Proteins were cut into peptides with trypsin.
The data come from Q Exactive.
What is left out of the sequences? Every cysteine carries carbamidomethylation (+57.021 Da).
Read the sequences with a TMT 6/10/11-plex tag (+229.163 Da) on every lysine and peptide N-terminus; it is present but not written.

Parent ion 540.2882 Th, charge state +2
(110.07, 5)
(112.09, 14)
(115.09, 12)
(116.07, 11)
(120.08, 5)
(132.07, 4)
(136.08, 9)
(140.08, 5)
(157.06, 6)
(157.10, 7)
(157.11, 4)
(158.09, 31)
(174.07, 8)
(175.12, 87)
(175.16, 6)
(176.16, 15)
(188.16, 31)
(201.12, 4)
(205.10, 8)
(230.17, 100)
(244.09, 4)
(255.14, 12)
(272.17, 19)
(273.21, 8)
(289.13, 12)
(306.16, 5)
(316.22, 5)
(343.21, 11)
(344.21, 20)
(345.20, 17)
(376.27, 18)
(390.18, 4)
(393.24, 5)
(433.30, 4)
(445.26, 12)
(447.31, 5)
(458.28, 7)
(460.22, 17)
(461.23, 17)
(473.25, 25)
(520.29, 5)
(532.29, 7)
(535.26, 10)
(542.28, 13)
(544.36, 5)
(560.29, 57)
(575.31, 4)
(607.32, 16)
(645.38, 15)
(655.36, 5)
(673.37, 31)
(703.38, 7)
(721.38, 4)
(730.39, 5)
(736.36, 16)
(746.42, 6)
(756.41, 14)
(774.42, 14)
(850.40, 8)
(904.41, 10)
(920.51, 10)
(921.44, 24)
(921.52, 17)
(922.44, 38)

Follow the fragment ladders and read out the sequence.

Precursor: m/z 540.2882; charge: 2+; neutral mass: 1078.562 Da.

In the y series, reading runs from the C-terminus and begins at water plus a proton (19.018):
y1 175.12: +156.10 = R
y2 306.16: +131.04 = M
y4 520.29: +214.13 = a gap (could be L/I + T, in either order)
y5 607.32: +87.03 = S
y6 736.36: +129.04 = E
Between the last y ion and the whole peptide (MH+): 343.21 = N with the terminal +229.16

Here is the b series, read from the N-terminus and starting from a proton (1.007):
b1 344.21: +343.20 = N with the terminal +229.16
b2 473.25: +129.04 = E
b3 560.29: +87.04 = S
b4 673.37: +113.08 = L/I
b5 774.42: +101.05 = T
Going from the last b ion to the whole peptide (MH+ minus water): 287.14 = a gap (could be M + R, or T + W, in either order)

So the match is NESLTMR, and its mass works out to 1078.564 Da. The masses do not tell L from I, so that choice is not read from the ladders.

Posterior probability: 99%
Ion assignments:
112.09 → immonium R-NH3
157.11 → y1-H2O
158.09 → y1-NH3
175.12 → y1
201.12 → internal-SL
230.17 → intact tag
289.13 → y2-NH3
306.16 → y2
316.22 → a1
344.21 → b1
390.18 → y3-NH3
445.26 → a2
473.25 → b2
520.29 → y4
532.29 → a3
542.28 → b3-H2O
560.29 → b3
607.32 → y5
645.38 → a4
655.36 → b4-H2O
673.37 → b4
736.36 → y6
746.42 → a5
756.41 → b5-H2O
774.42 → b5